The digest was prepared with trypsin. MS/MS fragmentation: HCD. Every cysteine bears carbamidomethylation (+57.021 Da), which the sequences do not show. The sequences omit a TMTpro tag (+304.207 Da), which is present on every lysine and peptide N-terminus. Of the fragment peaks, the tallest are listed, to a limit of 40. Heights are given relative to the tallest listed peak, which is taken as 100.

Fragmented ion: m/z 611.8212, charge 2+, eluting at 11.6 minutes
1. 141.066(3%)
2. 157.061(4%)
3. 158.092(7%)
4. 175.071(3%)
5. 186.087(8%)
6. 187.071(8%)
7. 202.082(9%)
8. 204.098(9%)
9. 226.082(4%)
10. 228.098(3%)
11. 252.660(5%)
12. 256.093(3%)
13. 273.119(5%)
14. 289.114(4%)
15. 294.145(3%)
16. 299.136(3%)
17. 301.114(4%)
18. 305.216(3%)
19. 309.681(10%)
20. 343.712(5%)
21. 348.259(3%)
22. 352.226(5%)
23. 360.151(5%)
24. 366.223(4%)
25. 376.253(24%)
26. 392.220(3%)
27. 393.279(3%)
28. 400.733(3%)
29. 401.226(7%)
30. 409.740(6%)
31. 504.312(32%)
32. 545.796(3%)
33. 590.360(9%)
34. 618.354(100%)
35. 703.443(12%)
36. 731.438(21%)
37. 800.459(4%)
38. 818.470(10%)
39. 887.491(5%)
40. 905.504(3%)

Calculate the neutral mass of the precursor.
It is 1221.628 Da, since (m/z − 1.00728) × 2 gives that value.

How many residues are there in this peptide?
Residues: 9.

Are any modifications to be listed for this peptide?
No modifications to list.

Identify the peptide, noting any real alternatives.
{"AQNISSNAN": "very high, 99%"}

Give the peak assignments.
157.061 = int SS-18 | 175.071 = int SS | 186.087 = y2-18 | 187.071 = y2-17 | 202.082 = int SN | 204.098 = y2 | 273.119 = int SNA | 289.114 = int SSN | 301.114 = y3-17 | 305.216 = whole tag | 348.259 = a1 | 360.151 = int SSNA | 376.253 = b1 | 504.312 = b2 | 590.360 = a3 | 618.354 = b3 | 703.443 = a4 | 731.438 = b4 | 800.459 = b5-18 | 818.470 = b5 | 887.491 = b6-18 | 905.504 = b6

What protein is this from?
Cytoskeleton-associated protein 5 (CKAP5, Q14008), residues 1442 to 1450.